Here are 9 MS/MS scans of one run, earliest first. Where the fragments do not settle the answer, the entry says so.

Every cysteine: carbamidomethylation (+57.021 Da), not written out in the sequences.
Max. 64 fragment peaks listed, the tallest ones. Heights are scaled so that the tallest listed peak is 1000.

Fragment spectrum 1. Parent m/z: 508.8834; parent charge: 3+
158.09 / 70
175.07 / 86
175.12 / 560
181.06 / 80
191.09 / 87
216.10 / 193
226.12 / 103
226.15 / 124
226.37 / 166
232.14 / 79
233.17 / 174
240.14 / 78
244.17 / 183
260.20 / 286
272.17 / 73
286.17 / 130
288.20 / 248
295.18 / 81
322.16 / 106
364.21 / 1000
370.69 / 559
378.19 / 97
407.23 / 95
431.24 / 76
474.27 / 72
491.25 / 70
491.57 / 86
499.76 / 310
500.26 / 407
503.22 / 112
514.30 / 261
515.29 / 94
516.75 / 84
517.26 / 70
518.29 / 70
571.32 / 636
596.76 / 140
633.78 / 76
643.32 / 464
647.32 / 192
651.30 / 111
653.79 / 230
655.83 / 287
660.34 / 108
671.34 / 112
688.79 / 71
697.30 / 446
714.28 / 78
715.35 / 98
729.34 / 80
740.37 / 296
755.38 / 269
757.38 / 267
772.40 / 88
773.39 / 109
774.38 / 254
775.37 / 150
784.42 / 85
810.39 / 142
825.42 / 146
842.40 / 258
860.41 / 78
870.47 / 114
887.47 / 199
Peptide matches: {"MSNCCEDISRPR": "secure"}
Theoretical neutral mass: 1523.6279 Da | Precursor mass error: +0.3 ppm | Matched intensity: 15% | From protein: Palmitoyltransferase ZDHHC21 (ZDHHC21, Q8IVQ6)
Peak assignments:
y1	175.12
y11++	697.30
y10++	653.79
y9++	596.76
a2	191.09
y8++	516.75
y2	272.17
y11-NH3++	688.79
y1-NH3	158.09

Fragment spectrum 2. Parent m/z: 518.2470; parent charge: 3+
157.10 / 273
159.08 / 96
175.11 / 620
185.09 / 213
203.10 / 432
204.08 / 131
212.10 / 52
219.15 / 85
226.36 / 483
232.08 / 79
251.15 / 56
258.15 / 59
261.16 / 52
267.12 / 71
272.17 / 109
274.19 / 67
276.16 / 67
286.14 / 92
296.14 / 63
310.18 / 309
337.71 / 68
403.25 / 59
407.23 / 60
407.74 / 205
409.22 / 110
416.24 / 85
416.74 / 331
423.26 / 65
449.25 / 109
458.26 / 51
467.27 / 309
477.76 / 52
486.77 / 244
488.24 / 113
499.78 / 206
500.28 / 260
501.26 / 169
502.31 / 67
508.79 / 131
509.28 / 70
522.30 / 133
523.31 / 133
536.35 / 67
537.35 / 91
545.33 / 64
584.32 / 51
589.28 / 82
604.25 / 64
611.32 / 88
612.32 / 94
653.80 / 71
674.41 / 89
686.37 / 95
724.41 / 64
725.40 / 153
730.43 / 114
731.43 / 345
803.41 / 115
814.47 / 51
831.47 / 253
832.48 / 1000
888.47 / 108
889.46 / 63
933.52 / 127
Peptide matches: {"VFVEDDENSSQKR": "uncertain"}
Peak assignments:
a2	219.15
y11++	653.80
y10++	604.25

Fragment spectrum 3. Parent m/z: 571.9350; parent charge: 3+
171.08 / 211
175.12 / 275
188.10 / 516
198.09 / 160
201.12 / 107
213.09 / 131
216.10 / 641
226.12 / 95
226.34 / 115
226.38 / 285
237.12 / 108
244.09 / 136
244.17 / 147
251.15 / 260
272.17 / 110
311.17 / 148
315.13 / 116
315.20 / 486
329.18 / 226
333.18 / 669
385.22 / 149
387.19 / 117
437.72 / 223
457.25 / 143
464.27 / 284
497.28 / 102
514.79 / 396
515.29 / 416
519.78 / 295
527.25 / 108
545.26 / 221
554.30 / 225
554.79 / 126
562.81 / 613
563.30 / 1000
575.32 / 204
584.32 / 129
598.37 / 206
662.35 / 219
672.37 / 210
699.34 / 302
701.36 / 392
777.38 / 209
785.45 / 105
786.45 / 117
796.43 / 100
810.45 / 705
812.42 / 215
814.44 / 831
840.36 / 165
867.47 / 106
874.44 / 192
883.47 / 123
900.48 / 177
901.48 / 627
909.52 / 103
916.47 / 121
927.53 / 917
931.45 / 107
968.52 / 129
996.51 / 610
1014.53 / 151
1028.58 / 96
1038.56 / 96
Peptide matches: {"LHPCTSSGPDSPYPAK": "probable"}
Theoretical neutral mass: 1712.7828 Da | Precursor mass error: +0.2 ppm | Matched intensity: 13% | From protein: Unconventional myosin-XIX (MYO19, Q96H55)
Peak assignments:
y3	315.20
b2	251.15
y8++	437.72
y6	662.35
y7	777.38
y5	575.32
y8	874.44
b8	840.36
y9	931.45
y2-NH3	201.12

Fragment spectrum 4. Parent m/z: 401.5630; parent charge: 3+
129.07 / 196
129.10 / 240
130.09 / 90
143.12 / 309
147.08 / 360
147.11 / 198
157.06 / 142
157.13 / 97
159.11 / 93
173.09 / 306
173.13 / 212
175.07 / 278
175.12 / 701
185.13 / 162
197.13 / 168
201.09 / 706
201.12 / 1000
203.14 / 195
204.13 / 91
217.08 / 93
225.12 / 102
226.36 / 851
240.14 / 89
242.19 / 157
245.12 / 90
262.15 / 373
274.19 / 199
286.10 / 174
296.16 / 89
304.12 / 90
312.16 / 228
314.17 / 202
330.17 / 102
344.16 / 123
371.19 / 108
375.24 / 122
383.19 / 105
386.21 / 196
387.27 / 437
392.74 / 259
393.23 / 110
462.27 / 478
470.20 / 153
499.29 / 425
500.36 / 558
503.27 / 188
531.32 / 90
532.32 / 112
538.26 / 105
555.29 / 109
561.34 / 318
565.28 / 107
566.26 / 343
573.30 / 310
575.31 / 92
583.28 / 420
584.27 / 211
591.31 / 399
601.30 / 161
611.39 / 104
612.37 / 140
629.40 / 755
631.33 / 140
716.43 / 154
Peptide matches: {"KQELIESISR": "secure"}
Theoretical neutral mass: 1201.6667 Da | Precursor mass error: +0.4 ppm | Matched intensity: 23% | From protein: Protein Shroom2 (SHROOM2, Q13796)
Peak assignments:
y1	175.12
y4	462.27
b4	499.29
y5	591.31
y2	262.15
y5-H2O	573.30
b3	386.21
b5	612.37
y3	375.24
internal-QEL	371.19
internal-IES	330.17
y2-NH3	245.12
b2-NH3	240.14
y5++	296.16
Likely also present: SSELLVR (2+), giving b2 175.07, y2 274.19, b3 304.12, y3 387.27, y4 500.36, y5 629.40, y6 716.43

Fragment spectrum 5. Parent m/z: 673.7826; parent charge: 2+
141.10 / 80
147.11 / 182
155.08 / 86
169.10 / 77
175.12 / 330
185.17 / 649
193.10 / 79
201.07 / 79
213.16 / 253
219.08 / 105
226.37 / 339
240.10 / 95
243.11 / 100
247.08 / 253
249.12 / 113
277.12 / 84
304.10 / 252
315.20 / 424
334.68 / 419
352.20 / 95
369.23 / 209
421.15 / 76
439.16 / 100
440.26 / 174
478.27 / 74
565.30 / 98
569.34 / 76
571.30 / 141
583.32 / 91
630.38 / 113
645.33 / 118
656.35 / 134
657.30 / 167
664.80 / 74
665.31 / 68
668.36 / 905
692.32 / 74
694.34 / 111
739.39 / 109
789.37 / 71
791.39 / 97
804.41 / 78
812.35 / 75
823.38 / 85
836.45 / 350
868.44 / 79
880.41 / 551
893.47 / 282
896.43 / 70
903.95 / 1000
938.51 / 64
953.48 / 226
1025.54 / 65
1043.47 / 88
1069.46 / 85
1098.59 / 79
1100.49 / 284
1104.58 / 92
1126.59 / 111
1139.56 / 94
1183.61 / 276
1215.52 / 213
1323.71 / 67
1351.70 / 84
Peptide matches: {"MDGYGEESYPAK": "secure"}
Theoretical neutral mass: 1345.5496 Da | Precursor mass error: +0.8 ppm | Matched intensity: 24% | From protein: Tyrosine-protein phosphatase non-receptor type 21 (PTPN21, Q16825)
Peak assignments:
y8	880.41
y3	315.20
y10	1100.49
b2	247.08
b3	304.10
y11	1215.52
y1	147.11
y6	694.34
a2	219.08
y5	565.30
y9	1043.47
y7	823.38
y4	478.27
Likely also present: IVAERPGTNSTGPAPMAPPR (3+), giving y1 175.12, b2 213.16, y3 369.23, y4 440.26, b5 569.34, y5 571.30, y6 668.36, y7 739.39, y8 836.45, y9 893.47, b9 938.51, b10 1025.54, b11 1126.59, b12 1183.61, b14 1351.70

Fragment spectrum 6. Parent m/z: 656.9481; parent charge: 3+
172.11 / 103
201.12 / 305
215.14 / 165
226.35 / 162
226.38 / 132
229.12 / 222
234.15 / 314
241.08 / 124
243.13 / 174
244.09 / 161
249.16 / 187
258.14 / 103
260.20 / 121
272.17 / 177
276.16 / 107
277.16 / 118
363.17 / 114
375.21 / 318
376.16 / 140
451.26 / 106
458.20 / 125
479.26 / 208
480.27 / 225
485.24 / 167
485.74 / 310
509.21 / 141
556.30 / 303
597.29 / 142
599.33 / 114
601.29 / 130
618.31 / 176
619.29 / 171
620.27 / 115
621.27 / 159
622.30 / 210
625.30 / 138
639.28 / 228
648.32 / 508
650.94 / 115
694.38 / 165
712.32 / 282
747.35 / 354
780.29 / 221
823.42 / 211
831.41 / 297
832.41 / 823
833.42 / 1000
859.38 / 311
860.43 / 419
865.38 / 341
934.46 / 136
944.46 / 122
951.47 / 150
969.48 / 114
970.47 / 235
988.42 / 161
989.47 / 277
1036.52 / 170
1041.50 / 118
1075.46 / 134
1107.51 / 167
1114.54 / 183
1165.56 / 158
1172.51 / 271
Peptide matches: {"QEELHCPSEFDDTFSK": "probable"}
Theoretical neutral mass: 1967.8207 Da | Precursor mass error: +0.9 ppm | Matched intensity: 17% | From protein: TBC1 domain family member 1 (TBC1D1, Q86TI0)
Peak assignments:
y2	234.15
y7	859.38
y6	712.32
y10	1172.51
b6-NH3	780.29
b5-H2O	619.29
y8	988.42
y5	597.29
y9	1075.46
b2-NH3	241.08
b5-NH3	620.27
p-H2O+++	650.94

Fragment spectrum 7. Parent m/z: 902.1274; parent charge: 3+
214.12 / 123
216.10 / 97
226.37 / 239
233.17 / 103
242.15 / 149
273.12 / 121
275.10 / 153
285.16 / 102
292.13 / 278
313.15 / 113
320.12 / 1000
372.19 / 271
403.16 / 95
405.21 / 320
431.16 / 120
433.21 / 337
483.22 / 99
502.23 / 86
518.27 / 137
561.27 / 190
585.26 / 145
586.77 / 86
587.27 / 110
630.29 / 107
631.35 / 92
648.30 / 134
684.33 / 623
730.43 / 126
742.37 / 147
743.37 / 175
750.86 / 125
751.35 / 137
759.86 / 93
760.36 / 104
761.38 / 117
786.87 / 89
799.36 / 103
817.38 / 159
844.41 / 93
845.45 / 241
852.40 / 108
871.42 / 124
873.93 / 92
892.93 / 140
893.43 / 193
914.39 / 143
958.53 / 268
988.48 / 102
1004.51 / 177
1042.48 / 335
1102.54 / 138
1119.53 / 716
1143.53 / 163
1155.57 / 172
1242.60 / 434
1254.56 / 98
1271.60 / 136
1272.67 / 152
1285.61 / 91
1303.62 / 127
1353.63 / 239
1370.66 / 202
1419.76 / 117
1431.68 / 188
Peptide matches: {"ATVTQMEHHHLFSNILDVLGASQR": "probable"}
Theoretical neutral mass: 2703.3551 Da | Precursor mass error: +1.9 ppm | Matched intensity: 15% | From protein: Rho guanine nucleotide exchange factor 16 (ARHGEF16, Q5VV41)
Peak assignments:
y9	958.53
y8	845.45
b14++	817.38
b13-H2O++	751.35
y5	518.27
y7	730.43
y13	1419.76
b10++ iso1	587.27
b13++	760.36
y6	631.35
b15++	873.93
b11	1285.61
b10++	586.77

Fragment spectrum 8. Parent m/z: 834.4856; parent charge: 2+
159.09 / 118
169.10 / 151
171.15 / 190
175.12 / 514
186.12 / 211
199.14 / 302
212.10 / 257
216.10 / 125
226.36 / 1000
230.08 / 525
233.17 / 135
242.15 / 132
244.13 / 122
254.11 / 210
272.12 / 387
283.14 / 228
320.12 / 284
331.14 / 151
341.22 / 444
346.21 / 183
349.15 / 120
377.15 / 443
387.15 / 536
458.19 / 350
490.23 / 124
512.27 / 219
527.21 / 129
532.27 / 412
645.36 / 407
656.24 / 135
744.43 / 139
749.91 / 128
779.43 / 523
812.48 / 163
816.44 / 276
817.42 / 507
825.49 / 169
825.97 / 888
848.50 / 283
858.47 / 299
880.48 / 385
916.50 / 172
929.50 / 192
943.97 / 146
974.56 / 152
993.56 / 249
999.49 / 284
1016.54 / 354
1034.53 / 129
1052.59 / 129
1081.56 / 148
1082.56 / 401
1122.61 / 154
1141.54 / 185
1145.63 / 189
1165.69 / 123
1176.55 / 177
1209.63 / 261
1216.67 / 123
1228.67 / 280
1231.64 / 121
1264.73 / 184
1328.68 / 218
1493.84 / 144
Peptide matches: {"RLGIPECILLVTQR": "probable"}
Theoretical neutral mass: 1666.9552 Da | Precursor mass error: +0.8 ppm | Matched intensity: 14% | From protein: A-kinase anchor protein 13 (AKAP13, Q12802)
Peak assignments:
p-NH3++	825.97
y1	175.12
y10	1228.67
b11	1264.73
p-H2O++	825.49
b13	1493.84
b9	1052.59
b10	1165.69

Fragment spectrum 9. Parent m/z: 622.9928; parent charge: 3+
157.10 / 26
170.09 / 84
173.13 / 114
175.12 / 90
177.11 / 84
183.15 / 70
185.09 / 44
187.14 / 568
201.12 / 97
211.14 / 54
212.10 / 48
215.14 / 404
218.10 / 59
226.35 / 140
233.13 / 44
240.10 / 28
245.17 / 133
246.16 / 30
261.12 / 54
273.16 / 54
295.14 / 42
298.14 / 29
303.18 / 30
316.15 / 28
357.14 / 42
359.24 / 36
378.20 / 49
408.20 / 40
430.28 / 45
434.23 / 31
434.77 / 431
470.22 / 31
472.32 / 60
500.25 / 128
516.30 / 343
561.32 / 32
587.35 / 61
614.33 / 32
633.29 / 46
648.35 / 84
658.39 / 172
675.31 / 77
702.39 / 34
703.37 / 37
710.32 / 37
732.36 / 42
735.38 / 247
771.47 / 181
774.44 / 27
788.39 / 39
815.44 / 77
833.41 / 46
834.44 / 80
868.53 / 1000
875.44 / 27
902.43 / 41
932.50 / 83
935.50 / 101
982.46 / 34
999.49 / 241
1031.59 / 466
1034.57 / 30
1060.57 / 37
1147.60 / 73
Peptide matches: {"LSPGSDIYVTVSSMALAR": "probable"}
Theoretical neutral mass: 1865.9557 Da | Precursor mass error: +0.5 ppm | Matched intensity: 15% | From protein: Signal-induced proliferation-associated 1-like protein 1 (SIPA1L1, O43166)
Peak assignments:
y7	735.38
a2	173.13
y9	935.50
b2	201.12
y1	175.12
y6	648.35
y8	834.44
b8	833.41
y4	430.28
y3	359.24
y5	561.32
y2	246.16
y10	1034.57
Likely also present: EQQNAFYEILHLPNLNEEQR (4+), giving y2 303.18, y5 675.31, y6 788.39, y7 902.43, y8 999.49

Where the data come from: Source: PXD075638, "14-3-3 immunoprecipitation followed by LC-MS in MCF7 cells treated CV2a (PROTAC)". Sample: Homo sapiens. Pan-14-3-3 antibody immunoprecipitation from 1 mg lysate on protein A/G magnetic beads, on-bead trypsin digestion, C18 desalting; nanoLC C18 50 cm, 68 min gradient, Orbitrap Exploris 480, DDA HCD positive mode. Sample details: strain: MCF7; material: cells; extract: pan-14-3-3 immunoprecipitation. Digested with trypsin. Spectra were recorded on Orbitrap Exploris 480 using HCD fragmentation.